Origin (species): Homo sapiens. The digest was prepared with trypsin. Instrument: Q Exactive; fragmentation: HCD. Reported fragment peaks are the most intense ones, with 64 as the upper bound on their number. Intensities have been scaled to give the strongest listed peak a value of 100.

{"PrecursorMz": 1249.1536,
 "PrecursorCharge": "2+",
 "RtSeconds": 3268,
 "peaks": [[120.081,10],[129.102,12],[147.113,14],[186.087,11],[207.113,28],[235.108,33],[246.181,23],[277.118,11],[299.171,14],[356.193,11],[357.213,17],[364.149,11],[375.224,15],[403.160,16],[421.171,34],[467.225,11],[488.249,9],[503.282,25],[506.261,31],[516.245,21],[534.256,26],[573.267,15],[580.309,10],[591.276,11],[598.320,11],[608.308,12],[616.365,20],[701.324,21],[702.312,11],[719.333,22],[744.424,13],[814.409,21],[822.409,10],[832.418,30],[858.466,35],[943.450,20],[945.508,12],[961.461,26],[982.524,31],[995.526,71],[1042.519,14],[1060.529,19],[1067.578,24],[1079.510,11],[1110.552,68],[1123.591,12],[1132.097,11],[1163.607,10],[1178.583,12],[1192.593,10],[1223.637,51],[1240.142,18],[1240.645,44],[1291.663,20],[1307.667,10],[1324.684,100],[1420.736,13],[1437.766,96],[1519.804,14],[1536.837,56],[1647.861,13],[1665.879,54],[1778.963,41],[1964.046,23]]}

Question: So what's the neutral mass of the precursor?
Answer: 2496.293 Da [(m/z − 1.00728) × 2].

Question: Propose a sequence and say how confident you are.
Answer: SFEGLGQLEVLTLDHNQLQEVK [99%]

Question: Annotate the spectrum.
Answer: Imm-F 120.081 | y1-H2O 129.102 | y1 147.113 | internal GQ 186.087 | a2 207.113 | b2 235.108 | y2 246.181 | internal FE 277.118 | internal LGQ 299.171 | internal NQL 356.193 | y3-H2O 357.213 | b3 364.149 | y3 375.224 | b4-H2O 403.160 | b4 421.171 | internal TLDH 467.225 | y4 503.282 | a5 506.261 | b5-H2O 516.245 | b5 534.256 | b6-H2O 573.267 | b6 591.276 | y5 616.365 | b7-H2O 701.324 | b7-NH3 702.312 | b7 719.333 | y6 744.424 | b8-H2O 814.409 | b8 832.418 | y7 858.466 | b9-H2O 943.450 | y16-NH3++ 945.508 | b9 961.461 | y17++ 982.524 | y8 995.526 | b10-H2O 1042.519 | b10 1060.529 | y19++ 1067.578 | y9 1110.552 | y20-NH3++ 1123.591 | y20++ 1132.097 | y10 1223.637 | prec-H2O++ 1240.142 | prec-NH3++ 1240.645 | y11-NH3 1307.667 | y11 1324.684 | y12-NH3 1420.736 | y12 1437.766 | y13-NH3 1519.804 | y13 1536.837 | y14-H2O 1647.861 | y14 1665.879 | y15 1778.963 | y17 1964.046

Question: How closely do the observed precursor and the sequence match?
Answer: Referenced to the computed m/z of 1249.1503, the error is +2.7 ppm.

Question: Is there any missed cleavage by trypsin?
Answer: No missed sites.